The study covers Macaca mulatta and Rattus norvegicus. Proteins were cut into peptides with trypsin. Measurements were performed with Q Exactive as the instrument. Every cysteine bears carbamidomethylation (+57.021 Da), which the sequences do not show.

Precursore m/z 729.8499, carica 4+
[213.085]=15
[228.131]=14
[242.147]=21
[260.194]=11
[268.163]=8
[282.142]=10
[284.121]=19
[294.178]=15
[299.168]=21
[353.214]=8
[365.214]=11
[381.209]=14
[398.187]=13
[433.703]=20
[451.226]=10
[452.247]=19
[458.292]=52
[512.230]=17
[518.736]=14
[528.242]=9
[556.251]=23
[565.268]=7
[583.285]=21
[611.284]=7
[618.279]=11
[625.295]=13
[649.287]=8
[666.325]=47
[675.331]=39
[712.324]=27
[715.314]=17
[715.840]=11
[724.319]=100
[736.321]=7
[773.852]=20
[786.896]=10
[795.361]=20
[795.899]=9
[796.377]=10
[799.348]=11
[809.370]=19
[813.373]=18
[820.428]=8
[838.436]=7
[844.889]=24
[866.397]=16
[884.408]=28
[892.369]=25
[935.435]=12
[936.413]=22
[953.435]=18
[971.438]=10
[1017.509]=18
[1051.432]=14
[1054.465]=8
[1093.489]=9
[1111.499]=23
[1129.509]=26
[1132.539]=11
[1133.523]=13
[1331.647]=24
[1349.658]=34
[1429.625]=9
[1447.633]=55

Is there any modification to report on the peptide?
Yes. What should be reported: phosphorylation on S25.

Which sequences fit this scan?
SPPVAMETASTGVAAVPDALDHSSS(ph)PTLK
Est. probability: 85%
Lower-ranked matches: SPPVAMETASTGVAAVPDALDHS(ph)SSPTLK 5%
The site of the modification is ambiguous.

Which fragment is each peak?
internal-PD 213.085; internal-GVA 228.131; internal-VAA 242.147; y2 260.194; internal-PVA 268.163; b3 282.142; internal-PDA 284.121; internal-PPV 294.178; internal-GVAA 299.168; a4 353.214; internal-PPVA 365.214; b4 381.209; b5 452.247; y4 458.292; internal-PDALD 512.230; internal-PVAME 528.242; b6-H2O 565.268; b6 583.285; y11++ 618.279; y5 625.295; internal-PDALDH 649.287; y13-H3PO4++ 675.331; b7 712.324; y13-H2O++ 715.314; y13++ 724.319; y14++ 773.852; b8-H2O 795.361; y16-H3PO4++ 795.899; y7 799.348; y15++ 809.370; b8 813.373; y8-H3PO4 838.436; y16++ 844.889; b9-H2O 866.397; b9 884.408; y8 936.413; b10-H2O 953.435; b10 971.438; y9 1051.432; b11-H2O 1054.465; b12-H2O 1111.499; b12 1129.509; y13-H3PO4 1349.658; y13-H2O 1429.625; y13 1447.633

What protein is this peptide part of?
Reticulon-1 (Rtn1, Q64548, Rattus norvegicus), residues 68 to 96.

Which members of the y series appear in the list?
y2, y4, y5, y7, y8, y9, y11, y13, y14, y15 and y16.